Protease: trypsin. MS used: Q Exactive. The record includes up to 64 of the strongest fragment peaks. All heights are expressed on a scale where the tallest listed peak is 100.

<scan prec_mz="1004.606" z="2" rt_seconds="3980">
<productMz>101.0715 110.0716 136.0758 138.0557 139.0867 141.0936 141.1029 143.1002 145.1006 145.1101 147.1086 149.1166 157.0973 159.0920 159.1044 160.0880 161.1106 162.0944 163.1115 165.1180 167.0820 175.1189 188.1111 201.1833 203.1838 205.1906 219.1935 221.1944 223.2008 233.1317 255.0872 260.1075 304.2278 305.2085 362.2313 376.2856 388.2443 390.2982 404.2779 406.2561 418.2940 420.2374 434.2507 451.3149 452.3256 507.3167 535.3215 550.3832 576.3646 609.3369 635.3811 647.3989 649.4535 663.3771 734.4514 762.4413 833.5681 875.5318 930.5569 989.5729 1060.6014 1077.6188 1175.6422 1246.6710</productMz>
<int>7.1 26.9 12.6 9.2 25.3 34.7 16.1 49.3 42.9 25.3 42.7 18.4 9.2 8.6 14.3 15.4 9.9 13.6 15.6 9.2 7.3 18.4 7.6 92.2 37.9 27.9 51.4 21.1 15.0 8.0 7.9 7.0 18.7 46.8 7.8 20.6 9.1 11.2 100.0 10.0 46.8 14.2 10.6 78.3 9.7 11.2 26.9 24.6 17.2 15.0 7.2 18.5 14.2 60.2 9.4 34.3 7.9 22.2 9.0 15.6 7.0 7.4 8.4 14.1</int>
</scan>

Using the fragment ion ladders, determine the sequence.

Precursor neutral mass is 2007.197 Da (m/z 1004.606, charge state 2+).

Stepping through the y ions from the C-terminus, beginning from water plus a proton (19.018):
y1 451.3149: +432.2971 = K(+304.21)
y2 550.3832: +99.0683 = V
y3 649.4535: +99.0703 = V
y5 833.5681: +184.1146 = a gap that could be A + L/I
Remainder from the last y ion to MH+: 1174.64 = an unassigned stretch

From the N-terminus, the b series, with one proton (1.007) as its origin:
b1 404.2779: +403.2706 = V with the terminal +304.21
b2 535.3215: +131.0436 = M
b3 663.3771: +128.0556 = Q
b4 762.4413: +99.0642 = V
b5 875.5318: +113.0905 = L/I
b6 989.5729: +114.0411 = N
b7 1060.6014: +71.0285 = A
b8 1175.6422: +115.0408 = D
b9 1246.6710: +71.0288 = A

From b 1246.6710, y 649.4535 and the neutral mass: 113.09 = L/I

Matched to (itraq8)-VMQVLNADAIVVK(itraq8), 2007.201 Da calc. The mass differences alone cannot distinguish L from I.

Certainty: 99%
Fragment assignments: 101.0715 is immonium Q, 305.2085 is intact tag, 376.2856 is a1+, 404.2779 is b1+, 451.3149 is y1+, 507.3167 is a2+, 535.3215 is b2+, 550.3832 is y2+, 635.3811 is a3+, 649.4535 is y3+, 663.3771 is b3+, 734.4514 is a4+, 762.4413 is b4+, 833.5681 is y5+, 875.5318 is b5+, 989.5729 is b6+, 1060.6014 is b7+, 1175.6422 is b8+, 1246.6710 is b9+